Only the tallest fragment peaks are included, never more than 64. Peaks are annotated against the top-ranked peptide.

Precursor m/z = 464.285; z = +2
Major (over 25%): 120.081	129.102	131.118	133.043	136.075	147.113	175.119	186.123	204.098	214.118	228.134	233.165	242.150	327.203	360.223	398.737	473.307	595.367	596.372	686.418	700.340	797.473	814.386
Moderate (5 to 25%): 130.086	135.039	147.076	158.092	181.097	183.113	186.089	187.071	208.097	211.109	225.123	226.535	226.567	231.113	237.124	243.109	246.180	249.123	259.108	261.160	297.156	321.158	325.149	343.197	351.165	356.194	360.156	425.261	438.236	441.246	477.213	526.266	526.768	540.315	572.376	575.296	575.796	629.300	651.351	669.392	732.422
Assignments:
m/z 686.418: y6
m/z 473.307: y4
m/z 360.223: y3
m/z 129.102: y1-H2O
m/z 242.150: b2
m/z 327.203: int NVL
m/z 147.113: y1
m/z 572.376: y5
m/z 225.123: b2-NH3
m/z 246.180: y2
m/z 441.246: int NVLN
m/z 343.197: y3-NH3
m/z 130.086: y1-NH3
m/z 356.194: b3
m/z 669.392: y6-NH3
m/z 438.236: b4-NH3
Suggested sequence: IQNVLNVK
How sure: very high, 99%
Modified residues: none | Share of listed intensity explained: 29% | Cleavages seen: 6 of 7 | Species: Fervidobacterium pennivorans

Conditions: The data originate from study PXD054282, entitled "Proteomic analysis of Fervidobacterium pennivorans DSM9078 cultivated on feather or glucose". Derived from Fervidobacterium pennivorans DSM 9078. Enzymatic digestion was performed using trypsin. Instrument of acquisition: Orbitrap Exploris 480.